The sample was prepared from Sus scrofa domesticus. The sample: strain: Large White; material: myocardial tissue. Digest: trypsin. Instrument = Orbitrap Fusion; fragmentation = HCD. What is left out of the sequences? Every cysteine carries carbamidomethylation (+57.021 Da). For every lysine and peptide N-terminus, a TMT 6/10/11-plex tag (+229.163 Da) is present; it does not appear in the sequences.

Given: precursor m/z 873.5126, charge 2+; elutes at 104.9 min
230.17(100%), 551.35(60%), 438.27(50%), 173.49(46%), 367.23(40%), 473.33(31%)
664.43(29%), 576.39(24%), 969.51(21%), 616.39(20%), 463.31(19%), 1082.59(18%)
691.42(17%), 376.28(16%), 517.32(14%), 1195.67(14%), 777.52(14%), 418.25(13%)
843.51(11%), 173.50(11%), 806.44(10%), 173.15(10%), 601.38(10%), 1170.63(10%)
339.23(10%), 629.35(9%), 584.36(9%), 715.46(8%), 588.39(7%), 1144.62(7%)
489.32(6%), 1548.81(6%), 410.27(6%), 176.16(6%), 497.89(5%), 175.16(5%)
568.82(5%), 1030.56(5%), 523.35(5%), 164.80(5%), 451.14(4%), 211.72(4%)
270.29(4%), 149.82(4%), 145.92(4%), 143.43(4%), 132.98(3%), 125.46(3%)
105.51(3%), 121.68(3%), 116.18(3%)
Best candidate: HALIIYDDLSK
Match probability: 0.99
Other candidates: none
Formula: C75[13C]8H134N16[15N]2O22 | Calculated monoisotopic mass: 1745.0129 Da
Matched peaks: 230.17 is intact tag; 551.35 is b3; 438.27 is b2; 367.23 is b1; 664.43 is b4; 576.39 is y3; 969.51 is y6; 463.31 is y2; 1082.59 is y7; 691.42 is y4; 376.28 is y1; 1195.67 is y8; 777.52 is b5; 806.44 is y5; 1170.63 is b8; 339.23 is a1; 410.27 is a2; 523.35 is a3
Probable second peptide in the scan: TSVVVQWDQPK [z=2] - 418.25 is b2; 473.33 is y2; 517.32 is b3; 601.38 is y3; 616.39 is b4; 715.46 is b5; 843.51 is b6; 1030.56 is y6; 1144.62 is b8